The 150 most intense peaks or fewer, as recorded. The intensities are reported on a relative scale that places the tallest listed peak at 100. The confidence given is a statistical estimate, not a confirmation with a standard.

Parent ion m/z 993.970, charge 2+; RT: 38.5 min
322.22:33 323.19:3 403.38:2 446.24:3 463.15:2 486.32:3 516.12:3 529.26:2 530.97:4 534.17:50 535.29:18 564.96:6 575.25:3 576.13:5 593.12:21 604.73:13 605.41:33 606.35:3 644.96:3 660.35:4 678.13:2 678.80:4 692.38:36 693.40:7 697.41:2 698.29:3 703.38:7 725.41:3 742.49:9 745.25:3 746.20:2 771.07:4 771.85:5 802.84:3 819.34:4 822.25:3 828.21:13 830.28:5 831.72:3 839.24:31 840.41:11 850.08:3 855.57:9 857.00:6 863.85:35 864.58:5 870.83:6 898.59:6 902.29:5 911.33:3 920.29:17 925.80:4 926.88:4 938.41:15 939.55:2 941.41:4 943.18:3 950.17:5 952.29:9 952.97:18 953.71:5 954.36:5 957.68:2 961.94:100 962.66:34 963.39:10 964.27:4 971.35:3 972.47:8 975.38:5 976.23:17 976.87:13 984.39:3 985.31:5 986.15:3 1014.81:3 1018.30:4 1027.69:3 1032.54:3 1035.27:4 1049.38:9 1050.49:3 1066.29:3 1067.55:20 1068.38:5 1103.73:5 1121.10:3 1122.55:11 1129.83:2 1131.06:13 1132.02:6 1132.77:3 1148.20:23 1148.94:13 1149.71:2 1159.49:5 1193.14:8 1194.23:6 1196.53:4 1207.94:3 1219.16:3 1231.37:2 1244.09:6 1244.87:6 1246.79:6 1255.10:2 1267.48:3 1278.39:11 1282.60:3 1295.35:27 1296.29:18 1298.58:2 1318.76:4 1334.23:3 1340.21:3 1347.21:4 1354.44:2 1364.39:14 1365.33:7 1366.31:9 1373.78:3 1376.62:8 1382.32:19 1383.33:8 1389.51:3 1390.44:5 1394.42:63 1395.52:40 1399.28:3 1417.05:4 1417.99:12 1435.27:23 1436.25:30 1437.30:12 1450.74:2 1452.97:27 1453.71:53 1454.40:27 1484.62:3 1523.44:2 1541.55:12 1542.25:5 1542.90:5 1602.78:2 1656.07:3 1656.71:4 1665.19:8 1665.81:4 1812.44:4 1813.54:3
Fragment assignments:
y_12	1394.42
b_13	1453.71
y_4	534.17
y_12+i	1395.52
y_6	692.38
y_15^2	863.85
y_5	605.41
y_2	322.22
y_7	839.24
b_11	1295.35
b_10	1148.20
b_5	593.12
y_9	1067.55
b_12	1382.32
b_11+i	1296.29
y_4+i	535.29
y_8	938.41
b_12-H2O	1364.39
y_14^2	828.21
y_13	1541.55
b_11-NH3	1278.39
y_7+i	840.41
b_9	1049.38
b_12+i	1383.33
y_12-H2O	1376.62
b_12-H2O+i	1365.33
y_6+i	693.40
b_8-H2O	902.29
y_9+i	1068.38
b_5-NH3	576.13
y_10	1196.53
y_7-NH3	822.25
y_5+i	606.35
y_4-H2O	516.12
b_5-H2O	575.25
b_4	446.24
y_8+i	939.55
Best candidate: FIANM(ox)PTEEVFSAPDFR (99%)
Mods: oxidation on M5
Theoretical neutral mass: 1985.9193 Da
Backbone bonds with an ion: 12 of 16
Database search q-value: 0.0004
Protein: PepS aminopeptidase (C8U37_11095, A0A2T5IK37)
Residues: 246-262
Organism: Trichococcus patagoniensis
Order taken from the database: F1-I2, P6-T7, P14-D15, F16-R17

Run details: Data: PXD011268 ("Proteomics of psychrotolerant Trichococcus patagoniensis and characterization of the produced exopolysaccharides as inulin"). Sampled organism(s): Trichococcus patagoniensis. Proteins were digested with trypsin. Instrument = LTQ Orbitrap; fragmentation = CID. Expect fragment mass errors of up to 0.5 m/z.